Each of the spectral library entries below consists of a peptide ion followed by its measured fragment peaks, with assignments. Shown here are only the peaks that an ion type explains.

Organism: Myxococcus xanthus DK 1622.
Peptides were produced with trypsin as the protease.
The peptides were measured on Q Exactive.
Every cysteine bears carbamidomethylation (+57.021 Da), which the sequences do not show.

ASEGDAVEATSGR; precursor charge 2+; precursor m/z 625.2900
(102.056, 547) "E immonium"
(131.082, 234) "a2"
(141.066, 183) "b2-H2O"
(159.076, 252) "b2"
(171.113, 65) "AV internal"
(175.119, 72) "y1"
(199.072, 174) "SE-H2O internal"
(217.082, 100) "SE internal"
(270.108, 199) "b3-H2O"
(284.088, 107) "EGD-H2O internal"
(302.097, 60) "EGD internal"
(319.173, 70) "y3"
(420.219, 208) "y4"
(442.154, 109) "b5-H2O"
(491.257, 521) "y5"
(620.297, 1000) "y6"
(719.367, 549) "y7"
(790.402, 386) "y8"
(905.433, 199) "y9"
(962.458, 619) "y10"
Estimated probability: 99%

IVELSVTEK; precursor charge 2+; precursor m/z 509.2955
(72.082, 289) "V immonium"
(84.045, 73) "E-H2O immonium"
(84.081, 83) "K-NH3 immonium"
(86.097, 1000) "L/I immonium"
(102.055, 64) "E immonium"
(129.102, 138) "y1-H2O"
(130.086, 72) "y1-NH3"
(147.113, 149) "y1"
(183.113, 141) "LS-H2O internal"
(185.165, 618) "a2"
(201.123, 55) "LS internal"
(211.107, 43) "VE-H2O internal"
(213.160, 210) "b2"
(229.118, 43) "VE internal"
(258.145, 47) "y2-H2O"
(276.155, 66) "y2"
(377.203, 138) "y3"
(563.304, 82) "y5"
(676.389, 92) "y6"
(787.417, 51) "y7-H2O"
(805.429, 279) "y7"
(904.497, 84) "y8"
Estimated probability: 99%

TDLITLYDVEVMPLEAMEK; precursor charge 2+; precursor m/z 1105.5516
(215.140, 164) "IT internal"
(217.082, 119) "b2"
(227.176, 105) "LI internal"
(330.168, 782) "b3"
(340.186, 106) "PLE internal"
(411.226, 132) "PLEA internal"
(478.235, 129) "y4"
(526.287, 425) "b5-H2O"
(544.296, 106) "b5"
(607.280, 131) "y5"
(817.413, 1000) "y7"
(948.455, 518) "y8"
(1047.533, 143) "y9"
(1176.563, 184) "y10"
(1390.670, 324) "y12"
(1553.714, 595) "y13"
(1666.815, 137) "y14"
(1767.865, 158) "y15"
Estimated probability: 99%

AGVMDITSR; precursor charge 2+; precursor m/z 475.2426
(72.082, 1000) "V immonium"
(74.061, 45) "T immonium"
(86.097, 236) "L/I immonium"
(88.040, 25) "D immonium"
(101.071, 40) "a2"
(104.053, 125) "M immonium"
(129.066, 59) "b2"
(129.102, 133) "GV-CO internal"
(157.097, 24) "GV internal"
(175.119, 82) "y1"
(200.139, 78) "a3"
(228.134, 245) "b3"
(247.074, 35) "MD internal"
(262.151, 24) "y2"
(346.176, 22) "y3-NH3"
(363.198, 109) "y3"
(591.310, 330) "y5"
(722.349, 391) "y6"
(878.437, 33) "y8"
Estimated probability: 99%